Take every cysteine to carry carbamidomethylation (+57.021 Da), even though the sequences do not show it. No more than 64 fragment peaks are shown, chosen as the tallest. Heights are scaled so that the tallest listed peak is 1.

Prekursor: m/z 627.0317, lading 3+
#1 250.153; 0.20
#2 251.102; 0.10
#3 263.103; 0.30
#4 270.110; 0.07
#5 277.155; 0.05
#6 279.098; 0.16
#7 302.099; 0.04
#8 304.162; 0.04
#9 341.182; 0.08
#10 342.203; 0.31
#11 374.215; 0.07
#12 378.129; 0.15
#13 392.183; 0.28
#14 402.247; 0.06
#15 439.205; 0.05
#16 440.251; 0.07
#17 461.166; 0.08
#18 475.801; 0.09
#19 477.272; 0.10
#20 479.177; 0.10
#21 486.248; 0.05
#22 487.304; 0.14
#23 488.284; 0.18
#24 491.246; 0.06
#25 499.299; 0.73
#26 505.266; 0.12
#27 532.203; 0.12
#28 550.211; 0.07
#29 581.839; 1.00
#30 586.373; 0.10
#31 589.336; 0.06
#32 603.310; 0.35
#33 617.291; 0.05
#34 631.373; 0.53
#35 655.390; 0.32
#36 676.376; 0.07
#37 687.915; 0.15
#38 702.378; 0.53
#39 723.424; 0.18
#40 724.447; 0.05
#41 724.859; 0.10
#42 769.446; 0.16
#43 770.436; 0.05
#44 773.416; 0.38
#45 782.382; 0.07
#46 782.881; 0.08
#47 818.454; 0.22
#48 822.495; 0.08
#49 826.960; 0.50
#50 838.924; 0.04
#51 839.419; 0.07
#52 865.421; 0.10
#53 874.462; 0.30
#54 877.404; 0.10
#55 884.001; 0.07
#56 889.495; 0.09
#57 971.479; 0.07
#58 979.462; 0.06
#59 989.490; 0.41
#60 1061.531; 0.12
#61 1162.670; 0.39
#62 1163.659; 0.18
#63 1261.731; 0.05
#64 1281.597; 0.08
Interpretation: LLDYIVPDKVHVIAAGR (very high, 99%)
Modified residues: none
Calculated monoisotopic mass: 1878.0727 Da
Mass error: +0.3 ppm
Intensity explained: 42%
Bonds covered: 11 of 16
Protein match: FeS assembly ATPase SufC (sufC, Q1DD59)
Protein's organism: Myxococcus xanthus
Measured neutral mass: 1878.073 Da
Residues the ladder does not order: P7-D8, V12-I13, A14-R17
Marked peaks: 341.182 (int(PDK)), 342.203 (b3), 374.215 (y4), 392.183 (int(LDY)), 440.251 (int(VPDK)), 475.801 (y9^2), 477.272 (a4), 505.266 (b4), 581.839 (y11^2), 586.373 (y6), 589.336 (y16^3), 631.373 (y12^2), 676.376 (int(PDKVHV)), 687.915 (y13^2), 723.424 (y7), 769.446 (y14^2), 818.454 (y15-17^2), 822.495 (y8), 826.960 (y15^2), 1162.670 (y11), 1261.731 (y12)
Likely interfering peptide: FKGSNEVDLAYGVPGLGR, 3+, precursor 626.99. Ions: 402.247 (y4), 499.299 (y5), 655.390 (y7), 877.404 (b8), 889.495 (y9), 1061.531 (b10)

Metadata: The sample was sourced from Myxococcus xanthus DK 1622. Conditions of this sample: strain: DK1622 background; material: cells. The peptides result from digestion with trypsin. Acquisition: HCD on Orbitrap Exploris 480.